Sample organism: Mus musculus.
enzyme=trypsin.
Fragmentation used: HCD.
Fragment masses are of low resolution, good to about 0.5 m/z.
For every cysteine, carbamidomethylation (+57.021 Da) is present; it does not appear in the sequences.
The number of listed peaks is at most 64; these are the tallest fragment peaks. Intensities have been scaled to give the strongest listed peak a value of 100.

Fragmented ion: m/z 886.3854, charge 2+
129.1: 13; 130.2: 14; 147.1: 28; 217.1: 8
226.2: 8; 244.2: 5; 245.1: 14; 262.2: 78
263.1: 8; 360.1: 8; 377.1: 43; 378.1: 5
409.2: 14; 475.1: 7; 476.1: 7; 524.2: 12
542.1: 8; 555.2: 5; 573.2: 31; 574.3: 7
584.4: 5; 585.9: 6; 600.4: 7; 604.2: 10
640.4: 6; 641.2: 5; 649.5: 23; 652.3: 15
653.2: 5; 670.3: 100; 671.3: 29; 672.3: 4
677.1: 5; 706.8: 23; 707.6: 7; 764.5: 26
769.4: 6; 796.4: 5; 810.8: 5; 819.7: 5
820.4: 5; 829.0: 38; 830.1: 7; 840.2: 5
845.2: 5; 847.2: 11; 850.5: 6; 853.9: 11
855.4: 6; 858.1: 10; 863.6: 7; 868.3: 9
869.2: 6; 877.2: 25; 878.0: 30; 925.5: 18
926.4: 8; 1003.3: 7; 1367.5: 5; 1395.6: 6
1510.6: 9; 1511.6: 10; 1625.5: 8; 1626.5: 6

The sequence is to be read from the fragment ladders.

Given a precursor m/z of 886.3854 and a charge of 2+, the neutral mass equals 1770.756 Da.

y series (read from the C-terminus; start 19.018, water plus a proton):
y1 147.1: +128.1 = K/Q
y2 262.2: +115.1 = D
y3 377.1: +114.9 = D
y5 573.2: +196.1 = possibly P + V
y6 670.3: +97.1 = P
y7 769.4: +99.1 = V
y8 925.5: +156.1 = R
Step from the final y ion to the whole peptide (MH+): 846.3 = residues left unassigned

b ions read from the N-terminal end; the starting point is a proton (1.007):
b2 245.1: +244.1 = possibly D + E, or F + P, or L/I + M, or M(+15.99) + P
b3 360.1: +115.0 = D
b4 475.1: +115.0 = D
b5 604.2: +129.1 = E
b7 847.2: +243.0 = possibly D + K/Q, or E + N, or G + W, or R + S
b8 1003.3: +156.1 = R
b? 1510.6: +507.3 = residues left unassigned
b? 1625.5: +114.9 = D
MH+ minus water minus the last b ion: 128.3 = K/Q

So far the sequence reads [244.1]DDE[243.0]RVP[196.1]DD(K/Q), with masses in place of the unread parts.

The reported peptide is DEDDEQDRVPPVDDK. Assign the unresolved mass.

244.1 = DE (calculated 244.070)
243.0 = QD (calculated 243.086)
196.1 = PV (calculated 196.121)
The peptide's calculated mass is 1770.754 Da.

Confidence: near certain
What each peak is: 670.3: y6; 262.2: y2; 377.1: y3; 829.0: y14++; 573.2: y5; 671.3: y6 isotope; 147.1: y1; 764.5: y13++; 877.2: prec-H2O++; 649.5: y11++; 706.8: y12++; 925.5: y8; 652.3: y6-H2O; 245.1: b2; 129.1: y1-H2O; 847.2: b7; 604.2: b5; 1511.6: b13 isotope; 1510.6: b13; 217.1: a2; 926.4: y8 isotope; 360.1: b3; 1625.5: b14; 600.4: b10++; 574.3: y5 isotope; 1003.3: b8; 475.1: b4; 769.4: y7; 1626.5: b14 isotope; 244.2: y2-H2O; 653.2: y6-H2O isotope; 378.1: y3 isotope; 555.2: y5-H2O